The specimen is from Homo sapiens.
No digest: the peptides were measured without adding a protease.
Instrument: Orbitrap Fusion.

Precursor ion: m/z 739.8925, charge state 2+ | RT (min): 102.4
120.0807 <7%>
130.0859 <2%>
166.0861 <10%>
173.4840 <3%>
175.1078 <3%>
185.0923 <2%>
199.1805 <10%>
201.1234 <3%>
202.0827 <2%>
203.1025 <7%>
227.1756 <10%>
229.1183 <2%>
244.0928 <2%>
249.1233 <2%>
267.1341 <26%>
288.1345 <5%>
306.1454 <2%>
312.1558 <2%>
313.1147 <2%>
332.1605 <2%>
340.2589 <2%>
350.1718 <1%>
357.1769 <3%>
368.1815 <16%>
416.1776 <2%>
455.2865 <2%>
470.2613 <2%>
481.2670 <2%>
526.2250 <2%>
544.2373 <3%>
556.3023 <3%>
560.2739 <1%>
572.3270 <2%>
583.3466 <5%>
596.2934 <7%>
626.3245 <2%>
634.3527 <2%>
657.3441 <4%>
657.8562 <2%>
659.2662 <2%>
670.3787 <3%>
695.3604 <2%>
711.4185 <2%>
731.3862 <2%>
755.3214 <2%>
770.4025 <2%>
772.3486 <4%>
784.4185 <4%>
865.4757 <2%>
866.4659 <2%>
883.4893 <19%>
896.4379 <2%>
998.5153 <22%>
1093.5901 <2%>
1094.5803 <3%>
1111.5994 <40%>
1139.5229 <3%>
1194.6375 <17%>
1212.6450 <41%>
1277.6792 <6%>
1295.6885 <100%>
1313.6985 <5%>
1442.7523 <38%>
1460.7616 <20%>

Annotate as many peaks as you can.
y1 +F = 166.0861, y2 +T = 267.1341, y3 +T = 368.1815, y4 +I = 481.2670, y5 +D = 596.2934, y6 +V = 695.3604, y8 +SN = 896.4379, y10 +DQ = 1139.5229, b2 +LL = 227.1756, b3 +L = 340.2589, b4 +D = 455.2865, b5 +Q = 583.3466, b6 +S = 670.3787, b7 +N = 784.4185, b8 +V = 883.4893, b9 +D = 998.5153, b10 +I = 1111.5994, b11 +T = 1212.6450, b12 +T = 1313.6985, y2-H2O = 249.1233, y3-H2O = 350.1718, b8-H2O = 865.4757, b8-NH3 = 866.4659, b10-H2O = 1093.5901, b10-NH3 = 1094.5803, b11-H2O = 1194.6375, b12-H2O = 1295.6885, a2 = 199.1805, internal-TT-CO = 175.1078, internal-TT-H2O = 185.0923, internal-LD-CO = 201.1234, internal-SN = 202.0827, internal-TT = 203.1025, internal-LD = 229.1183, internal-DQ = 244.0928, internal-LDQ = 357.1769, internal-SNVD = 416.1776, internal-LLDQ = 470.2613, Imm-F = 120.0807

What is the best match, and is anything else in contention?
LLLDQSNVDITTF
Match probability: 99%
Could also be: none

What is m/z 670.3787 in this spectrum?
That's b6 at m/z 670.3787, in other words the first 6 residues (LLLDQS), charge 1+.

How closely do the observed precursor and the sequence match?
Theory gives m/z 739.8905; the error is then +2.7 ppm.

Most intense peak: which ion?
The peak at m/z 1295.6885 is b12-H2O: the first 12 residues (LLLDQSNVDITT), charge 1+ after loss of water.